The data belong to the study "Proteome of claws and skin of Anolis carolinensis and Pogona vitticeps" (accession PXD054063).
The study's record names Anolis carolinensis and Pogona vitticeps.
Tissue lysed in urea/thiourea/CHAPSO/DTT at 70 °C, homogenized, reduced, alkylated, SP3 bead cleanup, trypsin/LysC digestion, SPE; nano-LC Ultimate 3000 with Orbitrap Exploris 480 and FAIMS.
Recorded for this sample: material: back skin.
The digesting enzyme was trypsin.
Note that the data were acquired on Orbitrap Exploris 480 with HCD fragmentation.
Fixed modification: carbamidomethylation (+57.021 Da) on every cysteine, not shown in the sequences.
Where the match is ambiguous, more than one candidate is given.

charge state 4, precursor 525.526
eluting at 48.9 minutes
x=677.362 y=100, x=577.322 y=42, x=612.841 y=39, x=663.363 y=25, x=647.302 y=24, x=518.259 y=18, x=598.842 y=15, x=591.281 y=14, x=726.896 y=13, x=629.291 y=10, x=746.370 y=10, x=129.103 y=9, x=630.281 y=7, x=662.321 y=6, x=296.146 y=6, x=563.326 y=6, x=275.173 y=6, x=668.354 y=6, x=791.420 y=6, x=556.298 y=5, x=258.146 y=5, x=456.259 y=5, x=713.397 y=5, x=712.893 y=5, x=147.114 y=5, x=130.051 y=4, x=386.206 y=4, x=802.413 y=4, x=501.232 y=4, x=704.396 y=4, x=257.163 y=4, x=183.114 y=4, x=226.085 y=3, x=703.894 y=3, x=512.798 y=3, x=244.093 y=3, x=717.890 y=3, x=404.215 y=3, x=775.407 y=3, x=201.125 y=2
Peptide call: LEQRVRELEAEVENEQK (99%)
Mods: none
Elemental formula: C87H147N27O33
Calculated monoisotopic mass: 2098.0655 Da
Explained intensity: 75%
Residues the ladder does not order: L1-E7
Fragment assignments: y1 (147.114); y2 (275.173); y3 (404.215); y4 (518.259); y5 (647.302); y6 (746.370); b7^2 (456.259); b8^2 (512.798); b9^2 (577.322); b10^2 (612.841); b11^2 (677.362); b12^2 (726.896); b13^2 (791.420); y1-H2O (129.103); y2-H2O (257.163); y2-NH3 (258.146); y3-H2O (386.206); y4-NH3 (501.232); y5-H2O (629.291); y5-NH3 (630.281); b11-H2O^2 (668.354); b12-H2O^2 (717.890); int(EN-H2O) (226.085); int(EN) (244.093)